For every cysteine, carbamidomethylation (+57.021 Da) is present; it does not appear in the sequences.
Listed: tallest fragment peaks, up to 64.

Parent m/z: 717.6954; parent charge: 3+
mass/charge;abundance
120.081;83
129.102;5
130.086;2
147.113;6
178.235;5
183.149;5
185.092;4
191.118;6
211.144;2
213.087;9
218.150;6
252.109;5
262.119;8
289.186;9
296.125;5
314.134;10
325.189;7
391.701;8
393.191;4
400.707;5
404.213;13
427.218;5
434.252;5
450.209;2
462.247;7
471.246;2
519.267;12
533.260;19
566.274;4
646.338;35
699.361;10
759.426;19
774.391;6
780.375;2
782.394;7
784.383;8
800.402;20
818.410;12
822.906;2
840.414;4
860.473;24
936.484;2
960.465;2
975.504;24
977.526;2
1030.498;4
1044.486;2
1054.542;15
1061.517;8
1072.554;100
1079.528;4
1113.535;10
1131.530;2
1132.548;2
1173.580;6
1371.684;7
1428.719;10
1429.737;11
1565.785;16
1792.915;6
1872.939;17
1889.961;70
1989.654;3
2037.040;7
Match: [Carbamyl]-AFPINHGPTTPDTLLEDAAK, medium
Observed mass: 2150.064 Da
Peak labels:
147.11: y1
218.15: y2
289.19: y3
404.21: y4
533.26: y5
646.34: y6
759.43: y7
860.47: y8
975.50: y9
1072.55: y10
1371.68: y13
1428.72: y14
1565.79: y15
840.41: y16++
1792.92: y17
1889.96: y18
2037.04: y19
262.12: b2
780.38: b7
1079.53: b10
129.10: y1-H2O
130.09: y1-NH3
1054.54: y10-H2O
774.39: y15-H2O++
1872.94: y18-NH3
936.48: y18-H2O++
960.47: b9-H2O
1061.52: b10-H2O
183.15: internal-PI-CO
185.09: internal-PD-CO
211.14: internal-PI
213.09: internal-PD
252.11: internal-NH
296.13: internal-TPD-H2O
314.13: internal-TPD
325.19: internal-PIN
393.19: internal-HGPT
427.22: internal-PDTL
462.25: internal-PINH
471.25: internal-LLED
519.27: internal-PINHG
120.08: imm(F)

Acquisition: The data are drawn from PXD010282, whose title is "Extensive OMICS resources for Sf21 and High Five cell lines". Species in the dataset: Spodoptera frugiperda and Trichoplusia ni. Experimental condition: strain: High Five; material: cells; extract: tryptic peptides, high pH reversed-phase prefractionated; method: MaxQuant Andromeda peak list, HCD FTMS. Enzyme used for proteolysis: trypsin. Where isotope peaks gave a fragment's charge, it was converted to its singly charged m/z.